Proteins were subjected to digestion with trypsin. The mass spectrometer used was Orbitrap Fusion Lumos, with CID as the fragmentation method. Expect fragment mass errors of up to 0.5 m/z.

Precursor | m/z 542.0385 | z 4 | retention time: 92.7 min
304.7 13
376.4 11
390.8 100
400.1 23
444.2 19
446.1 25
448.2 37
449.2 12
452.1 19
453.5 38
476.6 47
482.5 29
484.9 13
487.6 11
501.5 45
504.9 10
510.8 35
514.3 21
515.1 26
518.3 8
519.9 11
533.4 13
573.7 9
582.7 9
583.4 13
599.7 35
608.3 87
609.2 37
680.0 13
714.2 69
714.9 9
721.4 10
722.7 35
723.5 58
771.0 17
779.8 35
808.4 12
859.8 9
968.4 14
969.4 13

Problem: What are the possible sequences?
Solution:
* (+229.16)-IISAHIHPVC(+57.02)SLC(+57.02)WSR (confidence 0.99)

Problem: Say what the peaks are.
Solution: 448.2 (y3), 608.3 (y4), 304.7 (y4++), 721.4 (y5), 808.4 (y6), 968.4 (y7), 484.9 (y7++), 582.7 (y9++), 518.3 (y12+++), 376.4 (b5++), 501.5 (b7++), 599.7 (b9++), 400.1 (b9+++), 453.5 (b10+++), 722.7 (b11++), 482.5 (b11+++), 779.8 (b12++), 859.8 (b13++), 573.7 (b13+++ or y9-H2O++), 449.2 (y3 isotope), 609.2 (y4 isotope)

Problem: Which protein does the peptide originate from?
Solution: Retinoblastoma-binding protein 5 (RBBP5, Q15291), residues 61 to 76.

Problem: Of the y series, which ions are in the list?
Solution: y3, y4, y5, y6, y7, y9 and y12.

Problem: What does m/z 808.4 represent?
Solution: m/z 808.4: y6, the last 6 residues (SLCWSR), charge 1+.

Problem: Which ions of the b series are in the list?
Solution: b5, b7, b9, b10, b11, b12 and b13.